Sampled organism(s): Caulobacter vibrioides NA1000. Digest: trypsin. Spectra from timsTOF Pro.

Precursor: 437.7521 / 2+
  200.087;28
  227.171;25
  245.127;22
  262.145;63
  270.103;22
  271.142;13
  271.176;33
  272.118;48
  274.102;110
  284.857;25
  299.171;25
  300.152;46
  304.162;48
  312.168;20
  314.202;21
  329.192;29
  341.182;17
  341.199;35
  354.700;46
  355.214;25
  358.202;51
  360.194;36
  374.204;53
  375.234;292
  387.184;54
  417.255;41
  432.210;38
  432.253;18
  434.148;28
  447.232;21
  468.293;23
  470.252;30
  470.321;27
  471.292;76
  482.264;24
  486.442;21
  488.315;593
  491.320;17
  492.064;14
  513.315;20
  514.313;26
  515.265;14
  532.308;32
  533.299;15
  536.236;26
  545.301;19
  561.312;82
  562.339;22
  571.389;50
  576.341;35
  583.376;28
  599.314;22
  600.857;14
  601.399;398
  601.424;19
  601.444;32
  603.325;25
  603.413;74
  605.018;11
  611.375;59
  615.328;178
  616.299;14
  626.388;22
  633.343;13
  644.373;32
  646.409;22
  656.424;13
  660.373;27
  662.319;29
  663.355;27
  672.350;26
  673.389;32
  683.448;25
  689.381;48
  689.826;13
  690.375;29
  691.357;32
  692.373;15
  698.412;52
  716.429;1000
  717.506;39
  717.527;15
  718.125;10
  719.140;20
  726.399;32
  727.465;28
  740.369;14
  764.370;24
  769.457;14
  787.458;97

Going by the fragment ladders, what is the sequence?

The neutral mass is 873.490 Da for the 2+ precursor at m/z 437.7521.

Series: y; read from: C-terminus; start: water plus a proton (19.018):
y2 262.145: +243.127 = a gap that could be D + K, or R + S
y3 375.234: +113.089 = L/I
y4 488.315: +113.081 = L/I
y5 601.399: +113.084 = L/I
y6 716.429: +115.030 = D
y7 787.458: +71.029 = A
From the last y ion up to MH+: 87.04 = S

b ladder, starting at 1.007 for a proton, read from the N-terminus:
b(n) 274.102: +273.095 = a gap that could be C(+57.02) + L/I, or S + W
b(n) 387.184: +113.082 = L/I

From these steps alone: SADLLL(243.127 Da). L = Leu or Ile.

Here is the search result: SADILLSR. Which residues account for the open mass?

Gap 243.127 -> SR (243.133)
Its calculated mass is 873.492 Da, and the precursor gives 873.490.

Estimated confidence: confident, 99%
Fragment ions: 245.13: y2-NH3; 262.15: y2; 274.10: b3; 300.15: internal ADI; 358.20: y3-NH3; 375.23: y3; 387.18: b4; 471.29: y4-NH3; 482.26: b5-H2O; 488.32: y4; 601.40: y5; 698.41: y6-H2O; 716.43: y6; 769.46: y7-H2O; 787.46: y7